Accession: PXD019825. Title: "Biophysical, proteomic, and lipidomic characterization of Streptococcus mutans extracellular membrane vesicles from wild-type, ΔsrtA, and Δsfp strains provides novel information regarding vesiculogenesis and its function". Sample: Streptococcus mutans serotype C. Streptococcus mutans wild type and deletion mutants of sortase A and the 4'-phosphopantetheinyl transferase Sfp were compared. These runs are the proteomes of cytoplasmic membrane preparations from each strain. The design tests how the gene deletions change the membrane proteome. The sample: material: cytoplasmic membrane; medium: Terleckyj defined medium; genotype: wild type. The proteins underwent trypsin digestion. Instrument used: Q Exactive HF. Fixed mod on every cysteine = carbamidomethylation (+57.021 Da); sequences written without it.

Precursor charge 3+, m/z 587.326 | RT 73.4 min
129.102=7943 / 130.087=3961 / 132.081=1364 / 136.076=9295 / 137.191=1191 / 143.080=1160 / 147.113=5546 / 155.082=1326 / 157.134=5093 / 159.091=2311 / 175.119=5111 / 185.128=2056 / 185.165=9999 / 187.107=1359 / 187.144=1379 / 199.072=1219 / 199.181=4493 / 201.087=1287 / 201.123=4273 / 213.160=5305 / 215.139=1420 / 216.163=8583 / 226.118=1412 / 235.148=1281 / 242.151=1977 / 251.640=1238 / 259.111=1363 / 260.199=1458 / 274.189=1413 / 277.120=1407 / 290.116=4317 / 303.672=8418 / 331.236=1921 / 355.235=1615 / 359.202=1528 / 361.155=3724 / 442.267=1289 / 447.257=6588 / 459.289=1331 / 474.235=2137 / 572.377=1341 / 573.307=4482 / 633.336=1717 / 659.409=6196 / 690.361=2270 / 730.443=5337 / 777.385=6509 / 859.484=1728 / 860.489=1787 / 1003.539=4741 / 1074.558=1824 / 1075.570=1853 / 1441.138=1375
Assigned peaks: 129.102 y1-H2O | 130.087 y1-NH3 | 147.113 y1 | 185.165 a2 | 201.123 y2-NH3 | 213.160 b2 | 242.151 internal VAA | 290.116 internal AAM(+15.99) | 331.236 y3 | 355.235 b4 | 361.155 internal AAM(+15.99)A | 442.267 y4-NH3 | 459.289 y4 | 572.377 y5 | 573.307 b6 | 659.409 y6 | 730.443 y7 | 859.484 y8 | 860.489 y8 M+1 | 1003.539 y10
Assignment: IVAAM(+15.99)ALAGSEASLQLAK (0.99)
PTMs: oxidation on M5
Monoisotopic mass: 1758.9550 Da
Share of listed intensity explained: 46%
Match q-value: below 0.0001
Taxon: Streptococcus mutans
Measured neutral mass: 1758.956 Da